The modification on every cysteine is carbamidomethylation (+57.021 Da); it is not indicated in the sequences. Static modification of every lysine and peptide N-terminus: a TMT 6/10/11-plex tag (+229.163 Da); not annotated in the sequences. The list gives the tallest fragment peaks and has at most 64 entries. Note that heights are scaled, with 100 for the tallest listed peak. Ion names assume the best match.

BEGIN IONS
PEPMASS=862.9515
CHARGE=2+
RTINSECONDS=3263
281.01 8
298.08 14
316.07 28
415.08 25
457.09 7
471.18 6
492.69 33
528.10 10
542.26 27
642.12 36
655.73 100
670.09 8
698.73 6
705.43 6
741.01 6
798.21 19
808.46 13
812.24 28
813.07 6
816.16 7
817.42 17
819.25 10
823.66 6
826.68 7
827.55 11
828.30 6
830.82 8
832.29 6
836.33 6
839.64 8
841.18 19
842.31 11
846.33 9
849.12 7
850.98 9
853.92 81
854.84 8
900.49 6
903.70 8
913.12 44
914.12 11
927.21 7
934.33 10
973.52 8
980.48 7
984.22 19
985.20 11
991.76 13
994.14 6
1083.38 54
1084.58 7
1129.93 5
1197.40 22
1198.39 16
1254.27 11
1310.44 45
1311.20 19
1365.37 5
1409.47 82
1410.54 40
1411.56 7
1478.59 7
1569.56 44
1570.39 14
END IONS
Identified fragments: y2 (316.07) | y3 (415.08) | b2 (471.18) | y4 (528.10) | b3 (542.26) | y5 (642.12) | b4 (670.09) | y6 (741.01) | b5 (798.21) | y7 (812.24) | y7 13C (813.07) | parent-H2O 2+ (853.92) | b6 (913.12) | b6 13C (914.12) | y8 (927.21) | b7 (984.22) | b7 13C (985.20) | b8 (1083.38) | b9 (1197.40) | b9 13C (1198.39) | y11 (1254.27) | b10 (1310.44) | y12-NH3 (1365.37) | b11 (1409.47) | b11 13C (1410.54) | b12 (1569.56) | b12 13C (1570.39)
Top candidate: LQAQQDAVNIVCH (confidence 0.99)
Modifications: only the fixed ones
Elemental formula: C70[13C]4H122N21[15N]O23S
Theoretical neutral mass: 1723.8878 Da
Precursor mass error: +0.3 ppm
Matched intensity: 61%
Cleavages seen: 11 of 12
Protein match: 26S proteasome non-ATPase regulatory subunit 4 (Psmd4, O35226)
Position in protein: 26-38
Taxon: Mus musculus
Measured neutral mass: 1723.888 Da
Residues the ladder does not order: L1-Q2

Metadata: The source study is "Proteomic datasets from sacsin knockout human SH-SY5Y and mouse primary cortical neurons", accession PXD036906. Sample: Mus musculus. The digest was prepared with trypsin. Fragmentation = CID. MS2 resolution: low (0.5 m/z tolerance).